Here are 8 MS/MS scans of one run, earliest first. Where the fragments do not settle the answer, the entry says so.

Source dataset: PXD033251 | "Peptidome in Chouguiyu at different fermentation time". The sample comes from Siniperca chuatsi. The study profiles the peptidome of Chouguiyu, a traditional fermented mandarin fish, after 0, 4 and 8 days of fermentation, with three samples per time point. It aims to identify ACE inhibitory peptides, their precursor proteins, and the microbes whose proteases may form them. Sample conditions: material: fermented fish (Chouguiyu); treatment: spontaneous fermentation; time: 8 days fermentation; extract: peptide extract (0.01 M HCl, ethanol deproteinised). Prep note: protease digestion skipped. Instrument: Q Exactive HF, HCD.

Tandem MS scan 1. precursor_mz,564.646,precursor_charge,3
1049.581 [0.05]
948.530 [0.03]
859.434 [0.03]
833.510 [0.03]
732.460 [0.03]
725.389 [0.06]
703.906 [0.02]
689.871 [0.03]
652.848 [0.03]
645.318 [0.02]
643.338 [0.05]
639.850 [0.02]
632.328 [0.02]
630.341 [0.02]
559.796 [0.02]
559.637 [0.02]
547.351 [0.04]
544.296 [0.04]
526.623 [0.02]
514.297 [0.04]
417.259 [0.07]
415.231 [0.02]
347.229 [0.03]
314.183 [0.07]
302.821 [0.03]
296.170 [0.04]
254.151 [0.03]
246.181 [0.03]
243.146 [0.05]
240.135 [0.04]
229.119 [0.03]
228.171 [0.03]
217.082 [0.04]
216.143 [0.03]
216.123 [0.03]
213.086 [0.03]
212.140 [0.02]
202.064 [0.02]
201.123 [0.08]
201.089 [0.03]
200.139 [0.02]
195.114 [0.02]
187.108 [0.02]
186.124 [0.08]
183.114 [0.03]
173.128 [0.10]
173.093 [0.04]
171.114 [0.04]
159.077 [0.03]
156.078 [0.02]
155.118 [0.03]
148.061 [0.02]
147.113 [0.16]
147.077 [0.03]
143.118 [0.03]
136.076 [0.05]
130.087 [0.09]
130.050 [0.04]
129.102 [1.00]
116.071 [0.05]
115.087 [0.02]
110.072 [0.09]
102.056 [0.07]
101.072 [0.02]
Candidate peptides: {"GGKATVETDTGKTVTVK": 0.99}
Backbone bonds with an ion: 12 of 16
Order not fixed by the main ion series: G1-K3, G11-K12, T13-V14
Interpreted peaks: 102.056 (imm(E)), 129.102 (y1-H2O+), 130.087 (y1-NH3+), 147.113 (y1+), 228.171 (y2-H2O+), 243.146 (b3+), 246.181 (y2+), 296.170 (b4-H2O+), 314.183 (b4+), 347.229 (y3+), 415.231 (b5+), 417.259 (y8++), 514.297 (b6+), 547.351 (y5+), 630.341 (y12-H2O++), 643.338 (b7+), 689.871 (y13++), 725.389 (y14++), 732.460 (y7+), 833.510 (y8+), 948.530 (y9+), 1049.581 (y10+)

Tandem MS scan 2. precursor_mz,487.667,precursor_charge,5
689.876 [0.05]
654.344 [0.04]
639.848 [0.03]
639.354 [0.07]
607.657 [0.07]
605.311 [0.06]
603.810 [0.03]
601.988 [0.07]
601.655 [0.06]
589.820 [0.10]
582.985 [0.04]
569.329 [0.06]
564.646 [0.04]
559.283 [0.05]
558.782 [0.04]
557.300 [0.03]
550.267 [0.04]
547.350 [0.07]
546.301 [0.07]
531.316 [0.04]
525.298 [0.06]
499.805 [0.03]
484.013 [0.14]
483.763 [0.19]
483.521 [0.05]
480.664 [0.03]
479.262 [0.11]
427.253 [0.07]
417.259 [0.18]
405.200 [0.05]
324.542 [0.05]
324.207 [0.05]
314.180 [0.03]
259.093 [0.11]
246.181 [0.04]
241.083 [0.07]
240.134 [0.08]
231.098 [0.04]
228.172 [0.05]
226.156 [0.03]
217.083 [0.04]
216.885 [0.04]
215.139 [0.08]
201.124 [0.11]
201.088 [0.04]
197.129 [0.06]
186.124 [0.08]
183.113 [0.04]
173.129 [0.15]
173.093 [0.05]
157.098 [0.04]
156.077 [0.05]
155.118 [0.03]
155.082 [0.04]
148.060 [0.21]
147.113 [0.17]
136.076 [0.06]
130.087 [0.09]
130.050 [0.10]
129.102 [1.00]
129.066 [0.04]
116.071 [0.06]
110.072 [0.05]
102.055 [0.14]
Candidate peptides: {"VKKEGGKATVETDTGKTVTVKEE": 0.90}
Backbone bonds with an ion: 8 of 22
Order not fixed by the main ion series: V1-K2, K3-V10, T14-V18, T19-V20, K21-E22
Interpreted peaks: 102.055 (imm(E)), 130.050 (y1-H2O+), 148.060 (y1+), 228.172 (b2+), 259.093 (y2-H2O+), 405.200 (y3+), 499.805 (b10++), 525.298 (b5-NH3+), 546.301 (y10++), 603.810 (y11++), 605.311 (y5+), 654.344 (y12++)

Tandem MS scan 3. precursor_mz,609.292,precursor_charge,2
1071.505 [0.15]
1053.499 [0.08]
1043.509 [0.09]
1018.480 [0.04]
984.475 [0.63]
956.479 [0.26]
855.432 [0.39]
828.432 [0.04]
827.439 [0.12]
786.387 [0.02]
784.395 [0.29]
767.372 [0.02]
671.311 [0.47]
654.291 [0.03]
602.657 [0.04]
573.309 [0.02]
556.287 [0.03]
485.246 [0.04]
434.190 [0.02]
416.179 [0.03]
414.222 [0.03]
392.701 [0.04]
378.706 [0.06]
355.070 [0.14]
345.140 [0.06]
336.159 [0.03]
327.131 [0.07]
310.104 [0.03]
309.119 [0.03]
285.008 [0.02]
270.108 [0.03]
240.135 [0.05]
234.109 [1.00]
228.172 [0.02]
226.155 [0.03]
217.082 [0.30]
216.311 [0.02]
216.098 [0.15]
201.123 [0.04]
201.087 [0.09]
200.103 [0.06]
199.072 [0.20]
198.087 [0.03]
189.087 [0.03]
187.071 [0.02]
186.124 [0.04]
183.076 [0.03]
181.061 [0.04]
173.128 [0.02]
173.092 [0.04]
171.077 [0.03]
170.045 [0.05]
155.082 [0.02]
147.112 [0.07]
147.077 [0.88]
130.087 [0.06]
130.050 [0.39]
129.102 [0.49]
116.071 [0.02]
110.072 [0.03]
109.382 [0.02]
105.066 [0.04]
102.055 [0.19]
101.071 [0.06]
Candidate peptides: {"AQERADIAESQ": 0.99}
Backbone bonds with an ion: 8 of 10
Order not fixed by the main ion series: A1-Q2, E3-R4
Interpreted peaks: 101.071 (imm(Q)), 102.055 (imm(E)), 130.050 (y1-NH3+), 147.077 (y1+), 173.092 (internal AE-CO), 183.076 (b2-NH3+), 187.071 (internal AD), 200.103 (b2+), 201.087 (internal AE), 216.098 (y2-H2O+), 217.082 (y2-NH3+), 234.109 (y2+), 336.159 (b6++), 345.140 (y3-H2O+), 392.701 (b7++), 416.179 (y4-H2O+), 434.190 (y4+), 485.246 (b4+), 556.287 (b5+), 654.291 (b6-NH3+), 671.311 (b6+), 767.372 (b7-NH3+), 784.395 (b7+), 827.439 (a8+), 855.432 (b8+), 956.479 (a9+), 984.475 (b9+), 1018.480 (y9+), 1043.509 (a10+), 1053.499 (b10-H2O+), 1071.505 (b10+)

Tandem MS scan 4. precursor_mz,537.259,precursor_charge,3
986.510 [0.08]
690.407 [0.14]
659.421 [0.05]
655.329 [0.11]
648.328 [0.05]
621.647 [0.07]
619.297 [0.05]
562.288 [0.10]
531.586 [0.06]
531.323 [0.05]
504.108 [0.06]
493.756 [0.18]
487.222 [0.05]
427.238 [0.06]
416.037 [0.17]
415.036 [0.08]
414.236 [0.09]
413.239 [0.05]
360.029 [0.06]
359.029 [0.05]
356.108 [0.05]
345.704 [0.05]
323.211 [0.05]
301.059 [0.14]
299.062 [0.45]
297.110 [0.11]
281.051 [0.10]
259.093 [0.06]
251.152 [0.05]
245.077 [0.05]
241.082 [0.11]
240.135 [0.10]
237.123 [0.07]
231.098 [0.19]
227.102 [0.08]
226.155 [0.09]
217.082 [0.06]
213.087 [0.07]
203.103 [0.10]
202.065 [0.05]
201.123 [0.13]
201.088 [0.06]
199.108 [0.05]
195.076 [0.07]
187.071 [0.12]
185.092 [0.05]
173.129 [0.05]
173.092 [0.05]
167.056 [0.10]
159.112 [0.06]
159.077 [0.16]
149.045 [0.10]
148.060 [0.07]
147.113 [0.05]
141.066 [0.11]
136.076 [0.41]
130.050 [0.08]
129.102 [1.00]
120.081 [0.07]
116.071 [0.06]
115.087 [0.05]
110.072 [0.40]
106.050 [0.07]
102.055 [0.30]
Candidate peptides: {"EEDIHPRNPPKYD": 0.90}
Backbone bonds with an ion: 4 of 12
Order not fixed by the main ion series: D3-I4, P6-K11, Y12-D13
Interpreted peaks: 102.055 (a1+), 110.072 (imm(H)), 136.076 (imm(Y)), 231.098 (a2+), 241.082 (b2-H2O+), 259.093 (b2+), 297.110 (y2+), 323.211 (internal PPK), 356.108 (b3-H2O+), 487.222 (b8-H2O++), 493.756 (y8++), 531.586 (precursor-NH3+++), 562.288 (y9++), 648.328 (b11-H2O++), 690.407 (internal PRNPPK), 986.510 (y8+)

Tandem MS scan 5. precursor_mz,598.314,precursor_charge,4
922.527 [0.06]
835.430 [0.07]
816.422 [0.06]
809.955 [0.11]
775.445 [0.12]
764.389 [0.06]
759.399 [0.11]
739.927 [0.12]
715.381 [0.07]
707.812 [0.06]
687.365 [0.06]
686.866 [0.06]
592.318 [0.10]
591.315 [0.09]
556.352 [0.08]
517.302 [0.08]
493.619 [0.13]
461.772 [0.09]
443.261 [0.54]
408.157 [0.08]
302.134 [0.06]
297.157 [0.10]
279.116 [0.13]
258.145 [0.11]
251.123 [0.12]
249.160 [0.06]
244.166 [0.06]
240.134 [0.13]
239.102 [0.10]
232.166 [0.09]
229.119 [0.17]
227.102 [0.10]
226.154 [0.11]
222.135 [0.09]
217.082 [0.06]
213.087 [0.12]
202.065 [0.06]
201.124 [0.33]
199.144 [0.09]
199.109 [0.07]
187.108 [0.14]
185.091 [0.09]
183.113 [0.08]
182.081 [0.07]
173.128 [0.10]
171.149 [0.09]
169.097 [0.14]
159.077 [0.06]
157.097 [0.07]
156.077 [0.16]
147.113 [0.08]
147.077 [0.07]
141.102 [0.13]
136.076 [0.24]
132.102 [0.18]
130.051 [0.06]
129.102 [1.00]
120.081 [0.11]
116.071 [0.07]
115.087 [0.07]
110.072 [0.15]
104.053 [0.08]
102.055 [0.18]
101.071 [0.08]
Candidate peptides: {"VEMEKKLEKGEAIDSM(ox)IPAQK": 0.75, "VEM(ox)EKKLEKGEAIDSMIPAQK": 0.10}
Interpreted peaks (top candidate): 101.071 (imm(Q)), 102.055 (imm(E)), 104.053 (imm(M)), 129.102 (y1-H2O+), 147.113 (y1+), 201.124 (a2+), 222.135 (y4++), 229.119 (b2+), 258.145 (y2-NH3+), 297.157 (internal PAQ), 443.261 (y4+), 556.352 (y5+), 686.866 (b12++), 687.365 (b12++ iso1), 764.389 (y20+++), 835.430 (b15-H2O++)

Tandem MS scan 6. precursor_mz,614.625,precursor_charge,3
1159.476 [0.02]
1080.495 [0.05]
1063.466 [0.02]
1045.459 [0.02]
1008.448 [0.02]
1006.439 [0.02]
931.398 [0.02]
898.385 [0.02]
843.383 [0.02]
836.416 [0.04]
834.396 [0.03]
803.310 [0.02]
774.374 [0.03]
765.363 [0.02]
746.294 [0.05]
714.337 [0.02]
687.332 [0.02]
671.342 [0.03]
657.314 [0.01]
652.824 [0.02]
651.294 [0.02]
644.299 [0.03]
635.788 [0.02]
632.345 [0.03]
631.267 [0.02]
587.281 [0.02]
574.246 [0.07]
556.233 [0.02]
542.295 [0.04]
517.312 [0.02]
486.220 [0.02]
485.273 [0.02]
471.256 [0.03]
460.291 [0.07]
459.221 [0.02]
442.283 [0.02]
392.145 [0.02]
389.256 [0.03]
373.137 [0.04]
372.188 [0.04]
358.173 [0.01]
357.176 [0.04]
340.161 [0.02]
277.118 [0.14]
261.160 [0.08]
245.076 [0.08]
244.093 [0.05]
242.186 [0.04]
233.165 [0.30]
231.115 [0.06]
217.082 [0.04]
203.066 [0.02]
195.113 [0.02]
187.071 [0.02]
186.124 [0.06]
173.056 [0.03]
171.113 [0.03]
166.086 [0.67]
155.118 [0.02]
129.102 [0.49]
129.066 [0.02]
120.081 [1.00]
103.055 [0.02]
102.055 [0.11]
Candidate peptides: {"FLKAGDSDGDGKIGADEF": 0.99}
Backbone bonds with an ion: 12 of 17
Order not fixed by the main ion series: F1-L2, S7-D8, G9-D10, G14-D16
Interpreted peaks: 102.055 (imm(E)), 120.081 (imm(F)), 129.066 (internal AG), 166.086 (y1+), 171.113 (internal IG), 173.056 (internal GD), 186.124 (b3-H2O++), 187.071 (internal AD), 203.066 (internal DS), 217.082 (internal DE-CO), 233.165 (a2+), 242.186 (internal LK), 244.093 (internal AGD), 245.076 (internal DE), 261.160 (b2+), 277.118 (y2-H2O+), 357.176 (internal IGAD), 358.173 (internal GDGK), 372.188 (internal KAGD), 373.137 (internal GADE), 389.256 (b3+), 392.145 (y3-H2O+), 442.283 (b4-H2O+), 460.291 (b4+), 517.312 (b5+), 587.281 (b12-H2O++), 632.345 (b6+), 651.294 (y6+), 652.824 (b13++), 765.363 (b16-H2O++), 774.374 (b16++), 834.396 (b8+), 836.416 (y8+), 1006.439 (b10+), 1008.448 (y10+), 1045.459 (b11-H2O+), 1063.466 (b11+)

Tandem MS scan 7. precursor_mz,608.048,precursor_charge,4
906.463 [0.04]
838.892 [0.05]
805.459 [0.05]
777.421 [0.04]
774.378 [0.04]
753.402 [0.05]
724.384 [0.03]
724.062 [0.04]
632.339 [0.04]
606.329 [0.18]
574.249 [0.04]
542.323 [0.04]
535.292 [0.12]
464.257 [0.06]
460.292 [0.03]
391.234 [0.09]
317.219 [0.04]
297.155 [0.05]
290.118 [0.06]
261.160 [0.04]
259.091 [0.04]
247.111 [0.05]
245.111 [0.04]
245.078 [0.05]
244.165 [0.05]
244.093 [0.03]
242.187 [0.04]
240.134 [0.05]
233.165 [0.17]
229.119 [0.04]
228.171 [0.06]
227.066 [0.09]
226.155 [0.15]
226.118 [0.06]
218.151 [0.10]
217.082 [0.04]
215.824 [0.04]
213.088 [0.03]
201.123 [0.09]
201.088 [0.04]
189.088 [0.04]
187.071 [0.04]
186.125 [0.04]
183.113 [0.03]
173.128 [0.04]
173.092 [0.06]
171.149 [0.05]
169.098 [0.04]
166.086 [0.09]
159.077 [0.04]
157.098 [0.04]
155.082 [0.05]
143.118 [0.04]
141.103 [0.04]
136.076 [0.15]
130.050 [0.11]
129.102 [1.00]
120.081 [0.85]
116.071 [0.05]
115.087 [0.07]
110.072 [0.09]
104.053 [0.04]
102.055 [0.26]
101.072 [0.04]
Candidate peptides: {"FLKAGDSDGDGKIGADEFAAM(ox)VKA": 0.90}
Backbone bonds with an ion: 10 of 23
Order not fixed by the main ion series: F1-L2, K3-A4, G5-D6, S7-D16, K23-A24
Interpreted peaks: 102.055 (imm(E)), 104.053 (imm(M)), 120.081 (imm(F)), 186.125 (b3-H2O++), 201.123 (y2-NH3+), 218.151 (y2+), 233.165 (a2+), 244.093 (internal AGD), 261.160 (b2+), 290.118 (internal AAM(ox)), 317.219 (y3+), 460.292 (b4+), 464.257 (y4+), 535.292 (y5+), 606.329 (y6+), 632.339 (b6+), 753.402 (y7+), 774.378 (b16++), 838.892 (b17++)

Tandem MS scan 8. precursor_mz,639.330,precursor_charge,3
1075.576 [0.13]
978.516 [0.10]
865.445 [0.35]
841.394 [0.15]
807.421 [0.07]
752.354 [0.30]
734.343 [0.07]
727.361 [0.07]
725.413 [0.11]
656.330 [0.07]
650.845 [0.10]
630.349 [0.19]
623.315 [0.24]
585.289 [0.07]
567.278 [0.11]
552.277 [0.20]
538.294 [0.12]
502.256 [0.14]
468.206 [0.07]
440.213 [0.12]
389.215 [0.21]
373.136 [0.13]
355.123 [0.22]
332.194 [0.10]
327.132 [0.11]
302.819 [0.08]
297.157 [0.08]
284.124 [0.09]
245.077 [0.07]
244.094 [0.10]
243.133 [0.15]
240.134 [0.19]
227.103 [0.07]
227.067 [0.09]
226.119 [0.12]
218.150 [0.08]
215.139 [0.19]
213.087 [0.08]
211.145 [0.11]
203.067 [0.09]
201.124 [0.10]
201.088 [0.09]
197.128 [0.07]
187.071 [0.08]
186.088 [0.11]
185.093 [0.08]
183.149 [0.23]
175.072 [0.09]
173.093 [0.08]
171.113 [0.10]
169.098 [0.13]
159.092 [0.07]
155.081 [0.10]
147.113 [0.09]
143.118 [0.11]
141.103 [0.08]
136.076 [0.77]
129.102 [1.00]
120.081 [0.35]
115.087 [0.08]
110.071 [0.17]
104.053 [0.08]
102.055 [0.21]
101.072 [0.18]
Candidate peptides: {"EDQIVAANPLLEAYGNAK": 0.99}
Backbone bonds with an ion: 15 of 17
Order not fixed by the main ion series: E1-D2, I4-V5
Interpreted peaks: 101.072 (imm(Q)), 102.055 (a1+), 129.102 (y1-H2O+), 136.076 (imm(Y)), 143.118 (internal VA-CO), 147.113 (y1+), 171.113 (internal VA), 173.093 (internal EA-CO), 183.149 (internal PL-CO), 186.088 (internal AN), 201.088 (internal EA), 201.124 (y2-NH3+), 211.145 (internal PL), 215.139 (internal LE-CO), 218.150 (y2+), 227.067 (b2-H2O+), 243.133 (internal LE), 244.094 (internal DQ), 245.077 (b2+), 332.194 (y3+), 355.123 (b3-H2O+), 373.136 (b3+), 389.215 (y4+), 468.206 (b4-H2O+), 538.294 (y10++), 552.277 (y5+), 567.278 (b5-H2O+), 585.289 (b5+), 623.315 (y6+), 656.330 (b6+), 727.361 (b7+), 734.343 (y7-H2O+), 752.354 (y7+), 841.394 (b8+), 865.445 (y8+), 978.516 (y9+), 1075.576 (y10+)